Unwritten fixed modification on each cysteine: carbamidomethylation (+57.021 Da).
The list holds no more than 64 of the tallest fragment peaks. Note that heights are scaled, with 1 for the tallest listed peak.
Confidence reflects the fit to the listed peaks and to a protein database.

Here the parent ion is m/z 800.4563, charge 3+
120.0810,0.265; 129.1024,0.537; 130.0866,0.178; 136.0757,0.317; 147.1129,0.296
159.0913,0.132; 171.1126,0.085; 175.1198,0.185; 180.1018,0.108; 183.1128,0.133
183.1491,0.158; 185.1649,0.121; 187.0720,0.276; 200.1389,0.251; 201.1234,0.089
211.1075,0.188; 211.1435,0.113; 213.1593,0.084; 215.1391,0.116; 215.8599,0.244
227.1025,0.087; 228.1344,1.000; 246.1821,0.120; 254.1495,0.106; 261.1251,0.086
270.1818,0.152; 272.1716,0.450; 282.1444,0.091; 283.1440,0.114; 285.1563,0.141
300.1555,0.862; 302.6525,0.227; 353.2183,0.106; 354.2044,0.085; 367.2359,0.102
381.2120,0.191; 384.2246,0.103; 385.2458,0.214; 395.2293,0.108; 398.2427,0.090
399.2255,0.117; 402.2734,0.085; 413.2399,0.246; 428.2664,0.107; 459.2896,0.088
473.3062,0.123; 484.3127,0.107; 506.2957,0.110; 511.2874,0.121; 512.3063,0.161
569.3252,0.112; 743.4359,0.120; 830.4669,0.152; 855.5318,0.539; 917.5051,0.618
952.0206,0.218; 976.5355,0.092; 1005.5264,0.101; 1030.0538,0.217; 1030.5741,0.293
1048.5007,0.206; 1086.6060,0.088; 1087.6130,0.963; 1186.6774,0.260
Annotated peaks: 129.1024 = y1-H2O, 130.0866 = y1-NH3, 136.0757 = Y immonium, 147.1129 = y1, 200.1389 = a2, 211.1075 = b2-NH3, 228.1344 = b2, 246.1821 = y2, 270.1818 = int LGV, 285.1563 = int NLG, 381.2120 = b4-NH3, 384.2246 = int NLGV, 398.2427 = b4, 428.2664 = y8^2, 459.2896 = y4, 511.2874 = int PSVLN, 855.5318 = y8, 952.0206 = y17^2, 1030.0538 = y19^2, 1086.6060 = y20^2
Peptide matches: {"LNLGVGAYRTEELQPSVLNVVK": "probable, 90%"}
Modified residues: none
Elemental formula: C107H179N29O33
Calculated mass: 2398.3220 Da
Precursor error: +10.4 ppm
Intensity explained: 36%
Cleavages seen: 8 of 21
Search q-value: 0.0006
From protein: aspartate transaminase (LOC100831644, I1IDH8)

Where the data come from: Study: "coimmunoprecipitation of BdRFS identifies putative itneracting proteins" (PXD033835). Species sampled: Brachypodium distachyon. The sample: material: leaf; health: healthy; extract: co-immunoprecipitation eluate, in-gel trypsin digest. Protein cleavage by trypsin. Instrument and fragmentation method: Q Exactive HF, HCD.